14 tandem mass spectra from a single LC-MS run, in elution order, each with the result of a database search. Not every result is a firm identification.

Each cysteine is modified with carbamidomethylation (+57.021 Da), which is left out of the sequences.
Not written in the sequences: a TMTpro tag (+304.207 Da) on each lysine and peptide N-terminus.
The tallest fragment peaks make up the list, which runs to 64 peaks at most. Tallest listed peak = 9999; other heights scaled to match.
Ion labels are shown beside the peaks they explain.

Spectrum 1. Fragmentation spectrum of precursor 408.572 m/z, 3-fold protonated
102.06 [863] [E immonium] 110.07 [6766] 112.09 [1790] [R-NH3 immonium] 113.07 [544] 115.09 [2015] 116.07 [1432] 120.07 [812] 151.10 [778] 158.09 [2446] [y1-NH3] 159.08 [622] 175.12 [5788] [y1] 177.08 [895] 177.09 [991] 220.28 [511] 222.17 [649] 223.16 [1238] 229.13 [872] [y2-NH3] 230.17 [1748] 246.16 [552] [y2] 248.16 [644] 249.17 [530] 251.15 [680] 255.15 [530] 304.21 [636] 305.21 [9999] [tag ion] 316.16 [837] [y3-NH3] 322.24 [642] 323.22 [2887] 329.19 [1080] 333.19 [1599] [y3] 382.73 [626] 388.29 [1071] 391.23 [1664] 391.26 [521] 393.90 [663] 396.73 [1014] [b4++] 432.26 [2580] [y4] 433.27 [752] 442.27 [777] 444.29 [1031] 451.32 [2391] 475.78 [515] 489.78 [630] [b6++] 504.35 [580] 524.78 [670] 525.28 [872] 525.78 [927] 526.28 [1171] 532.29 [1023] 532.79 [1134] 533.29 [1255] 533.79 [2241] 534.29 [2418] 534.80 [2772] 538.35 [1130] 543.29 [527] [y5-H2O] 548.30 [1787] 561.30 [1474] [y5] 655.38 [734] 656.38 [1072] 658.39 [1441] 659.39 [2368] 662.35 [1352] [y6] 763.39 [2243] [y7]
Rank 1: RTTEVSAR
Match probability: 99%
Formula: C44[13C]7H91N15[15N]2O17

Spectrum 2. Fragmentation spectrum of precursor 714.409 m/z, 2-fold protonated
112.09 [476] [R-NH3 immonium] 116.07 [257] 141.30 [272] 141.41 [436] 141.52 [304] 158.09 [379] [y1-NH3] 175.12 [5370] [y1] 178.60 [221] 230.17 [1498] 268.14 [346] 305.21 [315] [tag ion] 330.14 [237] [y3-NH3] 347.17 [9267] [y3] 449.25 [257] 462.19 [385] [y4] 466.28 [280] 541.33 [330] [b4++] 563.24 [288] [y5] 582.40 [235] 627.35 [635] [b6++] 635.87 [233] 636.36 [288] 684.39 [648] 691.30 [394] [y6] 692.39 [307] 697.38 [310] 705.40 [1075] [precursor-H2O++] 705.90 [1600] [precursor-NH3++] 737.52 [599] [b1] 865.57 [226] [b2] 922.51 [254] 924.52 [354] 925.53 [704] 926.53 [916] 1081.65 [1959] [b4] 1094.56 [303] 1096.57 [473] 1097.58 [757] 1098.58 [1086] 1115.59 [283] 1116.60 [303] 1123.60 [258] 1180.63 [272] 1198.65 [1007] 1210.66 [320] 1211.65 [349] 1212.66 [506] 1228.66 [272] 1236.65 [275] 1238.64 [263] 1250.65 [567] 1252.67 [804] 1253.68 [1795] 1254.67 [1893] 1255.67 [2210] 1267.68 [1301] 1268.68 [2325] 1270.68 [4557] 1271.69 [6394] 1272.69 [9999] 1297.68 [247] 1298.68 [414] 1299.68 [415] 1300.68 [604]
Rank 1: KQTDDGR
Match probability: 55%

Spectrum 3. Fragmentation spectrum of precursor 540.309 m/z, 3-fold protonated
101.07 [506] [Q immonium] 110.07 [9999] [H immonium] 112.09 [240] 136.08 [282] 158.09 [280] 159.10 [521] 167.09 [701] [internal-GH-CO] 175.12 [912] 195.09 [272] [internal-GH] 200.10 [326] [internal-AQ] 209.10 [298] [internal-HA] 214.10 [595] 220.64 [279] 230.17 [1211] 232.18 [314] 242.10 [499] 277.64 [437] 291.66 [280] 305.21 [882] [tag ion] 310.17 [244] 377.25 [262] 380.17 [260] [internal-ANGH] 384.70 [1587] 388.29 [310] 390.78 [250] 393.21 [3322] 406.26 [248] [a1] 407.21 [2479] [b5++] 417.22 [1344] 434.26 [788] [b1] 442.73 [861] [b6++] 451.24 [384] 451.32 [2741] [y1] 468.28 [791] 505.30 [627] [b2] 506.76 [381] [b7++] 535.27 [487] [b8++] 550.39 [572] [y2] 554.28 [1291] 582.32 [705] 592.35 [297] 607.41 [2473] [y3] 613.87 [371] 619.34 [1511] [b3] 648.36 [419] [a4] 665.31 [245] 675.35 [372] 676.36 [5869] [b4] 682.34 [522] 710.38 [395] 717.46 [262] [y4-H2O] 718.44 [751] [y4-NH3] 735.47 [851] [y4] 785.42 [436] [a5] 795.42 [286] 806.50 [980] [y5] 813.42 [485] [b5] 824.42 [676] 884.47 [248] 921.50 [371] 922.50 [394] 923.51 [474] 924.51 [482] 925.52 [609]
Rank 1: EANGHAQGVK
Match probability: 99%
Formula: C57[13C]14H117N17[15N]4O21

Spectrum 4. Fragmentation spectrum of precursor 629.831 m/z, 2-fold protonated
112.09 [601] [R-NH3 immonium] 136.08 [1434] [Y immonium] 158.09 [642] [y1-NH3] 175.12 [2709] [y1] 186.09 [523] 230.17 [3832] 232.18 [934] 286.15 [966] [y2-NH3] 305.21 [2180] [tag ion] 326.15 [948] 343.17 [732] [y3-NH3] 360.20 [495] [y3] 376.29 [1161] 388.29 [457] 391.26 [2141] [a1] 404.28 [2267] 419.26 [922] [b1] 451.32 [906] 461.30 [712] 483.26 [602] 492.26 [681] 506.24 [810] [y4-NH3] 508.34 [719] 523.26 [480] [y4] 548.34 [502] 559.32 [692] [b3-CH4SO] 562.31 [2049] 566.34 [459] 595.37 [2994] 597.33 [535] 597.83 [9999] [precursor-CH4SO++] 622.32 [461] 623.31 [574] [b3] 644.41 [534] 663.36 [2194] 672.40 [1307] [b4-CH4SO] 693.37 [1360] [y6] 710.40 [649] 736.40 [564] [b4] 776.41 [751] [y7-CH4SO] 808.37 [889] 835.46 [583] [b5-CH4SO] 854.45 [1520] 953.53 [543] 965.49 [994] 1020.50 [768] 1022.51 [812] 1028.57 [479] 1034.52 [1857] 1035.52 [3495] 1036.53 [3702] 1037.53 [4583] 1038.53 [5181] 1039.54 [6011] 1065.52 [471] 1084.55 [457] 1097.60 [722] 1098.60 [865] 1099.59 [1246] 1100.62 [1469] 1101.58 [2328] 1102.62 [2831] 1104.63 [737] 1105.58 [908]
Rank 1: NM[+15.9949]GLYGQR
Match probability: 90%
Formula: C47[13C]7H88N14[15N]2O16S
Further peaks fit a co-eluting peptide: VGSDSGK (2+), giving y1 451.32, b2 461.30, y2 508.34, b3 548.34, y3 595.37, b4 663.36, y4 710.40, y6 854.45

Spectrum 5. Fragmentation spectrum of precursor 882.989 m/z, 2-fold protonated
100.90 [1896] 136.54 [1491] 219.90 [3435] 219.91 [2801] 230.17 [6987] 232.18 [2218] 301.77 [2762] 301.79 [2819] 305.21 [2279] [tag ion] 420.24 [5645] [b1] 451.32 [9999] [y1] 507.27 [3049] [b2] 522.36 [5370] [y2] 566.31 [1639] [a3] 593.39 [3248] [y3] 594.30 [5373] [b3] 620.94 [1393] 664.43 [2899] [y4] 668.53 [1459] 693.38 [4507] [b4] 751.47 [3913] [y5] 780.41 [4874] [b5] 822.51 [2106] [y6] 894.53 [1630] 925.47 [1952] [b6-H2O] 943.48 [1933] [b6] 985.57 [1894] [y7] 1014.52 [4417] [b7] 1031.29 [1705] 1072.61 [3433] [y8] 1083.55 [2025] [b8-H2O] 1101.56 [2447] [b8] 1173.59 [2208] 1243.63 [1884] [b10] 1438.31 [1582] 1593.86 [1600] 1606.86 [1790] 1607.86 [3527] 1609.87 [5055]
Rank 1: DSSVSYASAAAK
Match probability: 99%
Formula: C64[13C]14H127N15[15N]4O26

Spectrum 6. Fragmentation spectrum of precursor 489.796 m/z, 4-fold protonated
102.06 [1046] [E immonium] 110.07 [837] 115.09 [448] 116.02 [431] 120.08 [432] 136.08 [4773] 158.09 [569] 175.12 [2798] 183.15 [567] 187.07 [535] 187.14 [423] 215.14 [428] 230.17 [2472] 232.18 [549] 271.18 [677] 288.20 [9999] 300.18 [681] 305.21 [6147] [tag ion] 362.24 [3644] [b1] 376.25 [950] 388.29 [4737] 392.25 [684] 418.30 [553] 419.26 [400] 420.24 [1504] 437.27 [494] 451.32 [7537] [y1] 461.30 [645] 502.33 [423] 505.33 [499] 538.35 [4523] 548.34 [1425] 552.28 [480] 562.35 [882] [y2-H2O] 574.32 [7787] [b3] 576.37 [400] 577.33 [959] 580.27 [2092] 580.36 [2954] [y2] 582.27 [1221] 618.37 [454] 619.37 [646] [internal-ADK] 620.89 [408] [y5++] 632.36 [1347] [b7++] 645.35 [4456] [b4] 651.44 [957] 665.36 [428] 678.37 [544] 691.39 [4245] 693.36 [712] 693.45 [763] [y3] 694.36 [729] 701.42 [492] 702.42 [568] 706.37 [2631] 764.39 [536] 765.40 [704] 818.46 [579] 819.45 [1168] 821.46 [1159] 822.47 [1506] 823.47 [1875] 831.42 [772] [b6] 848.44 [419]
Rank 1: GPDAADKLEK
Match probability: 99%
Formula: C68[13C]21H149N15[15N]6O26

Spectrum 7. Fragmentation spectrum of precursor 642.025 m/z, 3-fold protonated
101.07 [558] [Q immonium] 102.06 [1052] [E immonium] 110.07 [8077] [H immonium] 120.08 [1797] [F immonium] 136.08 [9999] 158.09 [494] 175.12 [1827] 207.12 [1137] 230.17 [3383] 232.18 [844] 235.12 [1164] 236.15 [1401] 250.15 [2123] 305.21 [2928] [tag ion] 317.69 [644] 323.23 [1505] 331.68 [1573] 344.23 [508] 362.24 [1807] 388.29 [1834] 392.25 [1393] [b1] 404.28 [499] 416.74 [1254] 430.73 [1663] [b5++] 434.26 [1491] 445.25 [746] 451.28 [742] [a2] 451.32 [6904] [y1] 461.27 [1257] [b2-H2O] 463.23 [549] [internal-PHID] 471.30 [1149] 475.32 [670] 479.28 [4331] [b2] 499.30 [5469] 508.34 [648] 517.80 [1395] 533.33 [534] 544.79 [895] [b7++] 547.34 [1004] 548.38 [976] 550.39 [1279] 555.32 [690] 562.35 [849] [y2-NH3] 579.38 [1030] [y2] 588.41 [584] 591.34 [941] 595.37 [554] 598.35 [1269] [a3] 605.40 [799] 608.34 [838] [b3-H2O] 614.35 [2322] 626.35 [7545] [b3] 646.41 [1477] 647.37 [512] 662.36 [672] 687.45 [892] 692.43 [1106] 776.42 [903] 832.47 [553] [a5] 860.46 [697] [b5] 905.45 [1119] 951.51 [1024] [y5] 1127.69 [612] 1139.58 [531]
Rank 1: SSFPHIDEQQK
Match probability: 90%
Formula: C73[13C]14H136N18[15N]4O26

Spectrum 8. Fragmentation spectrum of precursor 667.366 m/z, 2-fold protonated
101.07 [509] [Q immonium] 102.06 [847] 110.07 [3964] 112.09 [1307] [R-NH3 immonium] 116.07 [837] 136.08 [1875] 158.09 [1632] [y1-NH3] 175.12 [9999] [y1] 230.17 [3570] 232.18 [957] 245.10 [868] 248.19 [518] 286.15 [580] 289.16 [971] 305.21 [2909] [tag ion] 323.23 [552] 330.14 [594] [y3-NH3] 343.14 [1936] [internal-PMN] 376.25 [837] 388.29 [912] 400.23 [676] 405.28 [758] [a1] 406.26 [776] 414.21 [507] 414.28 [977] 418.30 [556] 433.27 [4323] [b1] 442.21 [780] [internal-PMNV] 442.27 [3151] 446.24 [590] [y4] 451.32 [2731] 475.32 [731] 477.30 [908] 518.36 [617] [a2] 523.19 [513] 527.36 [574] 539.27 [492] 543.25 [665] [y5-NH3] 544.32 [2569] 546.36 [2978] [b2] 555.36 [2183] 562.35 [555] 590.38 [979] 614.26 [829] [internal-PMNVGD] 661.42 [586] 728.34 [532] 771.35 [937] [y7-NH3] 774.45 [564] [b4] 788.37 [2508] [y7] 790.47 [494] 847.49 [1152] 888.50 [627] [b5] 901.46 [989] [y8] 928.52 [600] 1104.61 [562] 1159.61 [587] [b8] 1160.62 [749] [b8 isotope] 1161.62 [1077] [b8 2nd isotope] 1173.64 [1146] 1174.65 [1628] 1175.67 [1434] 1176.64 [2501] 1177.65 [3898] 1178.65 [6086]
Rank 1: QLPMNVGDR
Match probability: 99%
Formula: C50[13C]7H97N15[15N]2O17S

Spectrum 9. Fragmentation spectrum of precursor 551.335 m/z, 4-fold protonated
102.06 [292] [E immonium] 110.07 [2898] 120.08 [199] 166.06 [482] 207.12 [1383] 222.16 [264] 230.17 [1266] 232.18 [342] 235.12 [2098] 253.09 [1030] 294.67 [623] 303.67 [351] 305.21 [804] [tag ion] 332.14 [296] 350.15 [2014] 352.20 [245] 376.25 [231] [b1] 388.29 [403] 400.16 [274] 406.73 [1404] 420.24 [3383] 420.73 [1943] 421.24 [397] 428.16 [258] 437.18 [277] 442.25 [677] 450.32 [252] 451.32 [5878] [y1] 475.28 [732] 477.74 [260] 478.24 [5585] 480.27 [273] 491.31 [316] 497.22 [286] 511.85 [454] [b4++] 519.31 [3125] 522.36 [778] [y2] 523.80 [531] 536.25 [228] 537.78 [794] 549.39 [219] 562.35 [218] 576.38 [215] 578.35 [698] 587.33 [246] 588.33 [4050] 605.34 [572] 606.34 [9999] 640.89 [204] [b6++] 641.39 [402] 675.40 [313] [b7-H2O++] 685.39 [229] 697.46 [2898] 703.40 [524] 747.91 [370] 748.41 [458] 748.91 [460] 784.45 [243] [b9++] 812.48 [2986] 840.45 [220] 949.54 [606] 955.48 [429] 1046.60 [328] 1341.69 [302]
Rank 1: AITKEESAEIAK
Match probability: 90%
Formula: C79[13C]21H171N17[15N]6O30
Further peaks fit a co-eluting peptide: DVSPHDFVK (3+), giving b2 519.31, b3 606.34, y3 697.46, b4 703.40, y4 812.48, b5 840.45, y5 949.54, b6 955.48, y6 1046.60

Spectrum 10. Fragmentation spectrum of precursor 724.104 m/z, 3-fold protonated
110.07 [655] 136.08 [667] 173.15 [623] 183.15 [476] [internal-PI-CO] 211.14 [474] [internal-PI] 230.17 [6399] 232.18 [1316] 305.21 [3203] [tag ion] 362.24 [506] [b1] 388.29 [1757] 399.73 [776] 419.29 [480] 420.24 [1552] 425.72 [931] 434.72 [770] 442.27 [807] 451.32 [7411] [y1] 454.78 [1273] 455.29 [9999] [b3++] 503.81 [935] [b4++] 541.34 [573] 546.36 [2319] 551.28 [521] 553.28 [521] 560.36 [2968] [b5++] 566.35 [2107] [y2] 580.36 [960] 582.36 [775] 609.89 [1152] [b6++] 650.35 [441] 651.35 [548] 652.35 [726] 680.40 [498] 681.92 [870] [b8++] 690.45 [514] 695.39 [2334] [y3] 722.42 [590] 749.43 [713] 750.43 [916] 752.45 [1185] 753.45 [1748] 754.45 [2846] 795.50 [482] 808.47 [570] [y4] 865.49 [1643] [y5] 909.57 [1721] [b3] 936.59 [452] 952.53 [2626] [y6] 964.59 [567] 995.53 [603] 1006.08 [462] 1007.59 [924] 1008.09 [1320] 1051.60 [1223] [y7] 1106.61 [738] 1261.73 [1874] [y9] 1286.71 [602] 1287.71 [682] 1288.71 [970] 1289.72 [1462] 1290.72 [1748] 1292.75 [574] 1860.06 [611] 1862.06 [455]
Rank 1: GKDPIVSGIEDK
Match probability: 99%
Formula: C78[13C]21H167N17[15N]6O29

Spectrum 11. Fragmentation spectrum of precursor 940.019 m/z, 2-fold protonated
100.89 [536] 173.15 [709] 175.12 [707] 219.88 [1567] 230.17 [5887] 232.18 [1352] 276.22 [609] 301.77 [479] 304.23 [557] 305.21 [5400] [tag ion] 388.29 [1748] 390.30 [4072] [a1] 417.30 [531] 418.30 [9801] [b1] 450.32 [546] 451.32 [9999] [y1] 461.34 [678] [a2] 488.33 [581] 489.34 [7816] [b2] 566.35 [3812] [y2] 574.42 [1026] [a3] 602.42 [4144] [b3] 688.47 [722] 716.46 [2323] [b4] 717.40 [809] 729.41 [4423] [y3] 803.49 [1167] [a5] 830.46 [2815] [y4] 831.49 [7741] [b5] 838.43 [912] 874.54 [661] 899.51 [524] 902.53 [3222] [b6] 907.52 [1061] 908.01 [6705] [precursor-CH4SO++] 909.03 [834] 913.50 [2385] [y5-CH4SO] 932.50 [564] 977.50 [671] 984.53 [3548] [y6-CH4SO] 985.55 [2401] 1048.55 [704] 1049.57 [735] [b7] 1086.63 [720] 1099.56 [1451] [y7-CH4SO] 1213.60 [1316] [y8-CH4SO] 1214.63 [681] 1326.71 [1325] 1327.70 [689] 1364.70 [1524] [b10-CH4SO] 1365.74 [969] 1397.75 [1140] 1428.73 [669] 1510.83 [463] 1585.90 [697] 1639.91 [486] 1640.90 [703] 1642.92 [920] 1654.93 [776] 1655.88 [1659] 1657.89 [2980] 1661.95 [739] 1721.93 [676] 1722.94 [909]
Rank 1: LALNDAM[+15.9949]TYDK
Match probability: 90%
Formula: C70[13C]14H137N15[15N]4O26S

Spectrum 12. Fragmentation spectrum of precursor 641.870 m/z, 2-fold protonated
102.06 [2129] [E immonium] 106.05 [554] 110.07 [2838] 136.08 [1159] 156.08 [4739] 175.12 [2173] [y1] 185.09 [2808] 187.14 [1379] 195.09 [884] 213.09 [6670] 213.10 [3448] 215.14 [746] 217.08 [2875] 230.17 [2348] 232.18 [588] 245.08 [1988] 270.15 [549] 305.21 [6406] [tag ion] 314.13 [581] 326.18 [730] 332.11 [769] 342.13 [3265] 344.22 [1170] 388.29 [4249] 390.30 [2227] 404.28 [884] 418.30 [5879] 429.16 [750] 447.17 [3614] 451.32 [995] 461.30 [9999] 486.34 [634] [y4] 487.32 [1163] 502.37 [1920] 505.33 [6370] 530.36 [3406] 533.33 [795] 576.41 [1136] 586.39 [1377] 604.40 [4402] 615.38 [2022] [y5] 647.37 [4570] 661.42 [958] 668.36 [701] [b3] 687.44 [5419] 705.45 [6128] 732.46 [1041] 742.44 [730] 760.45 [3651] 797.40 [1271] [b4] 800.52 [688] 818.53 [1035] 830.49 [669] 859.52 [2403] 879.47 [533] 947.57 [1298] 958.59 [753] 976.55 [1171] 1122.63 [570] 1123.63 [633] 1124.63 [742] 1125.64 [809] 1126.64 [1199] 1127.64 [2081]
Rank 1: TFDEVVLR
Match probability: 90%
Formula: C52[13C]7H96N12[15N]2O17
Further peaks fit a co-eluting peptide: ISVTLEPKPDES (3+), giving y1 106.05, y4 447.17, b2 505.33, b3 604.40, b4 705.45, b5 818.53, y5 879.47, b6 947.57

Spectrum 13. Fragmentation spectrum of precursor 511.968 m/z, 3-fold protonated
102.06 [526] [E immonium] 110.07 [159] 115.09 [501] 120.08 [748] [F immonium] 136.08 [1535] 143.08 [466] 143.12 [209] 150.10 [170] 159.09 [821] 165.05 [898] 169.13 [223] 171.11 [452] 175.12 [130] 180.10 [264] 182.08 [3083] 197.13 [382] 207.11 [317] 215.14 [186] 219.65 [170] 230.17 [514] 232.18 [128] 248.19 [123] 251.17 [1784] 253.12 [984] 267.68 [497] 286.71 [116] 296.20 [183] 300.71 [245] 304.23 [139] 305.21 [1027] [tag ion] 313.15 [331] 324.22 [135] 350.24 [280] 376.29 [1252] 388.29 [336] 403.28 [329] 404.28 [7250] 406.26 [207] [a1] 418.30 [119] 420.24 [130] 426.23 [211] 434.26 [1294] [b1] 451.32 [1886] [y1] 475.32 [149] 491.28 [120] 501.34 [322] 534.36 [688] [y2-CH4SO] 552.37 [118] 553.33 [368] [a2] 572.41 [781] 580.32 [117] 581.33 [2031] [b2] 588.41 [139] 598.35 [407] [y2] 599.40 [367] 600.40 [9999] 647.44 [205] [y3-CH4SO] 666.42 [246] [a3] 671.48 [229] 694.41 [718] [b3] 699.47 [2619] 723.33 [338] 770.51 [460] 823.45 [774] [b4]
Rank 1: EFIELM[+15.9949]K
Match probability: 99%
Formula: C58[13C]14H118N10[15N]4O19S

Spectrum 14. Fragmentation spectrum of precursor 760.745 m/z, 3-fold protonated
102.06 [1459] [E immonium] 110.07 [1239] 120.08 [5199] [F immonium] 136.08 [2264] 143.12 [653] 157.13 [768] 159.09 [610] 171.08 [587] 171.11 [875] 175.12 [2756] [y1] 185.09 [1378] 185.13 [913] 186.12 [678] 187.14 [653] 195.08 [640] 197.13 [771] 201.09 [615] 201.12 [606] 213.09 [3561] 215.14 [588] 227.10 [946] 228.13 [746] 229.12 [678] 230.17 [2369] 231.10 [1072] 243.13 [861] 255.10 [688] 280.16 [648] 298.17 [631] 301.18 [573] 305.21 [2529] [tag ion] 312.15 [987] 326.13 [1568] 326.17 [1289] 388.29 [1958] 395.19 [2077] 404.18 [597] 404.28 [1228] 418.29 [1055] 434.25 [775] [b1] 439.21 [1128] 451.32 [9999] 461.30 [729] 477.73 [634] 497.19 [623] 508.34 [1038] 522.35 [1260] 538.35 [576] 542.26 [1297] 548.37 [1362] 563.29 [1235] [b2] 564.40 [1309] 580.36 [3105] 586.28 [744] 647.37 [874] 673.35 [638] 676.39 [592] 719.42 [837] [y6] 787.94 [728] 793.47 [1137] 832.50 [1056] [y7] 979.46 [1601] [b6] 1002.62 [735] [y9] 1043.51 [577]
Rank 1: EEPFGDLGEGILFLGNLR
Match probability: 90%
Formula: C98[13C]7H163N23[15N]2O31

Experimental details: Species sampled: Arabidopsis thaliana. Recorded for this sample: material: seedlings; medium: MS solid medium. The digesting enzyme was trypsin. Fragmentation was carried out by HCD, with Q Exactive HF as the instrument.